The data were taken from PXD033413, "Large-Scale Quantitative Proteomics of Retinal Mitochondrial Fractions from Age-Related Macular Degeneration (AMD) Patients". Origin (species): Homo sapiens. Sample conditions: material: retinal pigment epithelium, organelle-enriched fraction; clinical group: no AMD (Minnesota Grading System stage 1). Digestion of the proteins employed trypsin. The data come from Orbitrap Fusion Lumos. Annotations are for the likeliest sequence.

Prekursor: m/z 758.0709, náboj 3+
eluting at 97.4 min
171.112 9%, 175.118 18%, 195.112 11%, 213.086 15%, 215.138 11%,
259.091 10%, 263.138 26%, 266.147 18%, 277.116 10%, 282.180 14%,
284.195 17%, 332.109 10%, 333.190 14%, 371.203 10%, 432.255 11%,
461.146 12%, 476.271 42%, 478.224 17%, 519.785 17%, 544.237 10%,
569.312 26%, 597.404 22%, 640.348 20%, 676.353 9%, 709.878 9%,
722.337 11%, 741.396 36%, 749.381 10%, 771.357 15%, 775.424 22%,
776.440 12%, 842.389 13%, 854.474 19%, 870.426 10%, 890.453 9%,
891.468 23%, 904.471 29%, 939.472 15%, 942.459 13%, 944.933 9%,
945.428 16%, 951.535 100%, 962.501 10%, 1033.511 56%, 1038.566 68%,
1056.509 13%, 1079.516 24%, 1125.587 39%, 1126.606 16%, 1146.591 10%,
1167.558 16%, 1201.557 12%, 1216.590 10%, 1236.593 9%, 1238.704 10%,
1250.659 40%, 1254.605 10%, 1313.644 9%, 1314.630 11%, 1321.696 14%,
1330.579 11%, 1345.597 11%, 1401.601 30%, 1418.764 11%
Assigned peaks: -
Sequence: no reliable match